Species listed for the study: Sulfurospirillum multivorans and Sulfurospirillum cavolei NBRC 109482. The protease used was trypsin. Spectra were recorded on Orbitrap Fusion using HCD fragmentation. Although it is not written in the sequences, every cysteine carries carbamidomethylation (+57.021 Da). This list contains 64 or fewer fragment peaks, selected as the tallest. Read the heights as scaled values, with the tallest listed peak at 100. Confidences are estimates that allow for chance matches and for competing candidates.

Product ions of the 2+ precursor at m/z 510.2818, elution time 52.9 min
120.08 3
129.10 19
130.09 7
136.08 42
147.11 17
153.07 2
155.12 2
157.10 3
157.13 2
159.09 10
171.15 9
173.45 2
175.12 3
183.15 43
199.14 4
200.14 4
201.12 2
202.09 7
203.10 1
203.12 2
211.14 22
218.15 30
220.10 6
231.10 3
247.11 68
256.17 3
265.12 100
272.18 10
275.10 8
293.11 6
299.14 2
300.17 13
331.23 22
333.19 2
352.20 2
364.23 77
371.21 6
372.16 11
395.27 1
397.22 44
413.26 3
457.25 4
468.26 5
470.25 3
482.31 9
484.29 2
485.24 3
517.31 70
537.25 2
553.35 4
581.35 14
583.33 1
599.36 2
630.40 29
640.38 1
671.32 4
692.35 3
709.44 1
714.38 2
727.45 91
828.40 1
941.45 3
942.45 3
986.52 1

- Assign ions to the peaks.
  147.11	y1
218.15	y2
331.23	y3
517.31	y4
630.40	y5
727.45	y6
364.23	y6^2
293.11	b2
129.10	y1-18
130.09	y1-17
200.14	y2-18
201.12	y2-17
275.10	b2-18
372.16	b3-18
485.24	b4-18
671.32	b5-18
265.12	a2
183.15	PI-28 internal
211.14	PI internal
272.18	IW-28 internal
300.17	IW internal
371.21	WIA internal
397.22	PIW internal
413.26	IWI internal
484.29	IWIA internal
581.35	PIWIA internal
136.08	imm(Y)
159.09	imm(W)

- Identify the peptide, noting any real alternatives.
  EYPIWIAK
Confidence: confident, 99%